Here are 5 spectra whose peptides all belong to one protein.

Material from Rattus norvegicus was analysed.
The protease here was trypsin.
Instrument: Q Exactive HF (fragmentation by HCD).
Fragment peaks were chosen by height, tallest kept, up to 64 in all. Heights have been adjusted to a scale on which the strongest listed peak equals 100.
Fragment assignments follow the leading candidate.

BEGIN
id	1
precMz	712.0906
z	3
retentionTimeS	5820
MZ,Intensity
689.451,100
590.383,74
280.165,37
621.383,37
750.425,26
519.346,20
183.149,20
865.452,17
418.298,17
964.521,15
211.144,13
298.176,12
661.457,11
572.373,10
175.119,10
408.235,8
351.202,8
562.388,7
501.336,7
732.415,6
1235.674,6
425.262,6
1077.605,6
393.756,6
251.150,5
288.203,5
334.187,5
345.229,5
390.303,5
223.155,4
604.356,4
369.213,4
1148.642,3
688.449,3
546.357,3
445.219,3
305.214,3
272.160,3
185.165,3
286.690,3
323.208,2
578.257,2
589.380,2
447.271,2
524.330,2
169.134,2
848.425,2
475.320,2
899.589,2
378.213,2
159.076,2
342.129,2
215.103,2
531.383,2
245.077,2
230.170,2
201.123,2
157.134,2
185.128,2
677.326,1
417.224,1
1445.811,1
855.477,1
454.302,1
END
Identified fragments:
175.12 → y1
288.20 → y2
425.26 → y3
524.33 → y4
621.38 → y5
750.43 → y6
865.45 → y7
964.52 → y8
1077.61 → y9
1148.64 → y10
1235.67 → y11
1445.81 → y13
418.30 → b1
519.35 → b2
590.38 → b3
689.45 → b4
899.59 → b6
408.24 → y3-NH3
604.36 → y5-NH3
732.42 → y6-H2O
848.43 → y7-NH3
501.34 → b2-H2O
572.37 → b3-H2O
390.30 → a1
562.39 → a3
661.46 → a4
157.13 → int. AL-CO
159.08 → int. SA
183.15 → int. PL-CO
185.13 → int. AL
201.12 → int. LS
211.14 → int. PL
215.10 → int. VD
223.16 → int. HI-CO
245.08 → int. DE
251.15 → int. HI
272.16 → int. TAV
280.17 → int. PLS-H2O
298.18 → int. PLS
334.19 → int. PVH
342.13 → int. DEP
369.21 → int. TAVP
447.27 → int. PVHI
305.21 → whole tag
Candidate sequences:
- (+304.21)-LTAVPLSALVDEPVHIR, probability 0.99

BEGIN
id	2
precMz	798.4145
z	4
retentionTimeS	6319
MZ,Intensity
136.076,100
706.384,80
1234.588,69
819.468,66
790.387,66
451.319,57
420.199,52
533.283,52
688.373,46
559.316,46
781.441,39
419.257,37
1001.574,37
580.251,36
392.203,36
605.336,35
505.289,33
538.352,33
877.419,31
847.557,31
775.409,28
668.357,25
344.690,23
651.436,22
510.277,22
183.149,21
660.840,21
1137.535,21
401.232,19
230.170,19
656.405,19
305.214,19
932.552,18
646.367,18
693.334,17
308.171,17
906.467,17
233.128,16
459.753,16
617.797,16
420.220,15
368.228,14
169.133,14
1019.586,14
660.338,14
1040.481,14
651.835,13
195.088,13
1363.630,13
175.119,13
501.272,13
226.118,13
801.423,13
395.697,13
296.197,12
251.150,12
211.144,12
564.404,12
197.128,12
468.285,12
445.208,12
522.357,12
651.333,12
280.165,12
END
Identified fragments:
175.12 → y1
420.22 → y4
580.25 → y5
693.33 → y6
790.39 → y7
395.70 → y7++
877.42 → y8
1040.48 → y9
1137.54 → y10
1234.59 → y11
617.80 → y11++
1363.63 → y12
419.26 → b1
605.34 → b2
706.38 → b3
819.47 → b4
932.55 → b5
1019.59 → b6
801.42 → b12++
688.37 → b3-H2O
1001.57 → b6-H2O
183.15 → int. PL-CO
195.09 → int. GH
211.14 → int. PL
226.12 → int. PGA
251.15 → int. HL
308.17 → int. GHL
420.20 → int. PGAGH
445.21 → int. PPYS
533.28 → int. PGAGHL
136.08 → Imm-Y
305.21 → whole tag
Candidate sequences:
- (+304.21)-NWTLLSYPGAGHLIEPPYSPLC(+57.02)SASR, probability 0.99

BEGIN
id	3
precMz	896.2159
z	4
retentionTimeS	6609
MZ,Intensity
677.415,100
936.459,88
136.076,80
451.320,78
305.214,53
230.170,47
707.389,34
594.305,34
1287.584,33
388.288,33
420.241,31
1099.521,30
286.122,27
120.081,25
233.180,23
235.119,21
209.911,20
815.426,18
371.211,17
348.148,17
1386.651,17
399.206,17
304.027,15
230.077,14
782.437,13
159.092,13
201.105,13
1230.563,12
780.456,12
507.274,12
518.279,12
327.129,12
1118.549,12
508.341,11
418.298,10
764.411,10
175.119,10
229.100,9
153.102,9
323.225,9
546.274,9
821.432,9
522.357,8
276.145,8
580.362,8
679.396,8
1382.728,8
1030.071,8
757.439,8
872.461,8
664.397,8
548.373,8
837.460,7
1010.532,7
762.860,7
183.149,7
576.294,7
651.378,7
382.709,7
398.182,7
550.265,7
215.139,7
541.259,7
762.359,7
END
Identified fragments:
451.32 → y1
580.36 → y2
677.42 → y3
664.40 → y6++
757.44 → y7++
1030.07 → y12++
420.24 → b1
507.27 → b2
594.31 → b3
707.39 → b4
764.41 → b5
821.43 → b6
936.46 → b7
1099.52 → b8
1230.56 → b9
1287.58 → b10
1386.65 → b11
762.36 → b12++
576.29 → b3-H2O
679.40 → a4
201.11 → int. PM-CO
229.10 → int. PM
230.08 → int. GGD
235.12 → int. HP
286.12 → int. PMG
399.21 → int. PMGL
546.27 → int. PMGLF
651.38 → int. SMK(+304.21)
837.46 → int. WSMK(+304.21)
120.08 → Imm-F
136.08 → Imm-Y
159.09 → Imm-W
305.21 → whole tag
762.86 → b12++ isotope
Candidate sequences:
- (+304.21)-DSSLGGDYMGVHPMGLFWSMK(+304.21)PEK(+304.21), probability 0.99

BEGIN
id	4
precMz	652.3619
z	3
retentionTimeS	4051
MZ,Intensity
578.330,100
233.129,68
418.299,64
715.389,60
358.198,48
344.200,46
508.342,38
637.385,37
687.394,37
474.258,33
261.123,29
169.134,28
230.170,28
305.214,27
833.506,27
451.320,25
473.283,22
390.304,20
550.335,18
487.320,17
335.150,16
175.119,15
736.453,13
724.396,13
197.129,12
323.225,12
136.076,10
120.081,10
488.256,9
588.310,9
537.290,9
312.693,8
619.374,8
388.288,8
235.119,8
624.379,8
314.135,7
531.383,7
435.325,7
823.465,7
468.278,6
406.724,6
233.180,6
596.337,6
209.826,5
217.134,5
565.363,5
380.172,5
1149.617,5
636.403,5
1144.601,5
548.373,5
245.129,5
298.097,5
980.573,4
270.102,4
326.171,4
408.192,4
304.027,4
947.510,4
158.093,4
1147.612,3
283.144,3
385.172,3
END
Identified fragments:
451.32 → y1
508.34 → y2
637.39 → y3
736.45 → y4
833.51 → y5
980.57 → y6
418.30 → b1
578.33 → b2
715.39 → b3
358.20 → b3++
406.72 → b4++
488.26 → b5++
619.37 → y3-H2O
390.30 → a1
550.34 → a2
687.39 → a3
169.13 → int. PV-CO
197.13 → int. PV
217.13 → int. FP-CO
233.13 → int. PY-CO
235.12 → int. HP
245.13 → int. FP
261.12 → int. PY
270.10 → int. C(+57.02)H-CO
298.10 → int. C(+57.02)H
326.17 → int. PVE
408.19 → int. PYF
120.08 → Imm-F
136.08 → Imm-Y
305.21 → whole tag
Candidate sequences:
- (+304.21)-LC(+57.02)HPYFPVEGK(+304.21), probability 0.99

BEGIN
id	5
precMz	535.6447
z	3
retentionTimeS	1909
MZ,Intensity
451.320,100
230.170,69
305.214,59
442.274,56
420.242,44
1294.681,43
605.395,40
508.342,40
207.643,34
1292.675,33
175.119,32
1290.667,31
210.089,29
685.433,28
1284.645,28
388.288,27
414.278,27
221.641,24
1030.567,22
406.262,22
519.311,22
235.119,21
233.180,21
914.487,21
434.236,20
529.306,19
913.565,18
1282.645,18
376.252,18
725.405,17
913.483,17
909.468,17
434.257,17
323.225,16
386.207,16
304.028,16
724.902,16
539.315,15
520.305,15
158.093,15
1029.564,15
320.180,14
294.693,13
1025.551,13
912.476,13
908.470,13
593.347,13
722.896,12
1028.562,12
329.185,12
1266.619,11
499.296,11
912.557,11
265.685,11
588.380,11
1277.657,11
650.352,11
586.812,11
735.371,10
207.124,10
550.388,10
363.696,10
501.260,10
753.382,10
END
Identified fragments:
451.32 → y1
588.38 → y2
294.69 → y2++
685.43 → y3
593.35 → y7++
420.24 → b1
519.31 → b2
650.35 → b3
305.21 → whole tag
Candidate sequences:
- (+304.21)-DVMNRPHK(+304.21), probability 0.99

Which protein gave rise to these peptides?
Bile acid-CoA:amino acid N-acyltransferase (Baat, Q63276).

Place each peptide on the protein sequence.
LTAVPLSALVDEPVHIR (4-20), DSSLGGDYMGVHPMGLFWSMKPEK (63-86), DVMNRPHK (95-102), LCHPYFPVEGK (107-117), NWTLLSYPGAGHLIEPPYSPLCSASR (351-376).

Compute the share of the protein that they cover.
Out of 420 residues, 86; that is 20%.